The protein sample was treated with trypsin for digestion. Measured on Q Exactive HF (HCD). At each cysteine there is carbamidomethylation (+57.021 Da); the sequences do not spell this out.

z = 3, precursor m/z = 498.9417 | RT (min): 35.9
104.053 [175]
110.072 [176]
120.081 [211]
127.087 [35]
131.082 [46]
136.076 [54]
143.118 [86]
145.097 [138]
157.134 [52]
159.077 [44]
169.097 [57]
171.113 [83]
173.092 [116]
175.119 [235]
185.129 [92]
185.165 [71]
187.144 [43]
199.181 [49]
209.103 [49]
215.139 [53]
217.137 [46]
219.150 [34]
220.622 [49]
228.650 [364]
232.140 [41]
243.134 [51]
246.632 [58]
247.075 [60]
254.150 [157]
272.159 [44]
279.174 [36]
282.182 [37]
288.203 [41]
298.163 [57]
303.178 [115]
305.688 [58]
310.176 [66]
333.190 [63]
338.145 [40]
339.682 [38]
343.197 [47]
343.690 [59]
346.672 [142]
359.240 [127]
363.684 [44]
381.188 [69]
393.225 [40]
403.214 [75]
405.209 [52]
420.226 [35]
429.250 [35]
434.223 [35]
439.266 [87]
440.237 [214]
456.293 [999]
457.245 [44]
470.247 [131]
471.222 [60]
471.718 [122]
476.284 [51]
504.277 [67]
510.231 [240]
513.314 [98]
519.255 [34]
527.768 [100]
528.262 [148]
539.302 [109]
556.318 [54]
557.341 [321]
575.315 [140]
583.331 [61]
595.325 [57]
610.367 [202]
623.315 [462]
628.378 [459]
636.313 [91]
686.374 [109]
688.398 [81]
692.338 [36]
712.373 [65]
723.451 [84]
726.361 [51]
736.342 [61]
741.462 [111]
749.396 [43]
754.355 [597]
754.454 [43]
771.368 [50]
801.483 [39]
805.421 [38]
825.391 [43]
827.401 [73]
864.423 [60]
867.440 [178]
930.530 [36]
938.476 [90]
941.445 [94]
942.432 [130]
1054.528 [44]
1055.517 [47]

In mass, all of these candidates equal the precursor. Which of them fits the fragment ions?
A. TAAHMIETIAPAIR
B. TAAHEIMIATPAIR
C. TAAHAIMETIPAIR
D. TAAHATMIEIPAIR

Best fit: B
Count of matched b and y ions: 9 for A, 17 for B, 8 for C and 7 for D.

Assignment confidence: 99%
Assigned peaks: 104.053 (M immonium) | 110.072 (H immonium) | 145.097 (a2+) | 157.134 (internal IA-CO) | 169.097 (internal PA) | 173.092 (b2+) | 175.119 (y1+) | 185.129 (internal IA) | 209.103 (internal AH) | 215.139 (internal EI-CO) | 228.650 (y4++) | 243.134 (internal EI) | 279.174 (y5++) | 282.182 (internal PAI) | 288.203 (y2+) | 305.688 (y6-H2O++) | 338.145 (internal AHE) | 359.240 (y3+) | 381.188 (b4+) | 429.250 (internal IMIA) | 434.223 (b8++) | 439.266 (y4-NH3+) | 456.293 (y4+) | 510.231 (b5+) | 557.341 (y5+) | 595.325 (a6+) | 610.367 (y6-H2O+) | 623.315 (b6+) | 628.378 (y6+) | 723.451 (y7-H2O+) | 726.361 (a7+) | 736.342 (b7-H2O+) | 741.462 (y7+) | 754.355 (b7+) | 867.440 (b8+) | 938.476 (b9+)
Apparently also in the isolation window: PSAVHAELLAVTER (3+), giving 405.209 (y3+) | 504.277 (y4+) | 575.315 (y5+) | 688.398 (y6+) | 692.338 (b7+) | 801.483 (y7+) | 805.421 (b8+) | 930.530 (y8+)